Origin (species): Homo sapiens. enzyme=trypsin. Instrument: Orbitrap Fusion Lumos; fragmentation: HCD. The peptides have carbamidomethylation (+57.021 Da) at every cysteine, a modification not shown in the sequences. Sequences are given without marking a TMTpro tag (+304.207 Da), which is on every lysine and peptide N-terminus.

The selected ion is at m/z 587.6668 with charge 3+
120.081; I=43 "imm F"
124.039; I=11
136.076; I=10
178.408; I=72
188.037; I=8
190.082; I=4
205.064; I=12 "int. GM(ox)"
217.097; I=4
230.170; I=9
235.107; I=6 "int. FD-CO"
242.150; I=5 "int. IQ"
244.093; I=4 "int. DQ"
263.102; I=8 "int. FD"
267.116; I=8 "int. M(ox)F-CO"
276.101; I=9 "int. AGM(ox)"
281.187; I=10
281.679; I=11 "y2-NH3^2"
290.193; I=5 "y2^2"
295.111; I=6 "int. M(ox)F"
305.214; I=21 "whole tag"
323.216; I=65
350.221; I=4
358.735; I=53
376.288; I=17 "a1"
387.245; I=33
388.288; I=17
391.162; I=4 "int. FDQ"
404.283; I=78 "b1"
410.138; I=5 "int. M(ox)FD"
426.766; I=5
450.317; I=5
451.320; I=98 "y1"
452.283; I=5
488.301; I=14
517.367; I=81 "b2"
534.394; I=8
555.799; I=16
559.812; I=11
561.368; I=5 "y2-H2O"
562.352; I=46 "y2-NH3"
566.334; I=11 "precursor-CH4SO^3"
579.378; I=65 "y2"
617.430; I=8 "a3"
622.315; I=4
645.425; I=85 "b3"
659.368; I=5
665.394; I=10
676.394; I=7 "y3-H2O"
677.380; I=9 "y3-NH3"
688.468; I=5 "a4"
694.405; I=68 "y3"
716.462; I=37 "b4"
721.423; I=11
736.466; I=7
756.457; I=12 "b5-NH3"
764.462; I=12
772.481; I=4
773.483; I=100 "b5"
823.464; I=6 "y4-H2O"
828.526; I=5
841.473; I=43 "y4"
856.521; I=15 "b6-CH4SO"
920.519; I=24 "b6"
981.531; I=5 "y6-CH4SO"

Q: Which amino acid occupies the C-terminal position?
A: K, that is, lysine.

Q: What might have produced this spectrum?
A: VIQAGM(ox)FDQK
Probability: 99%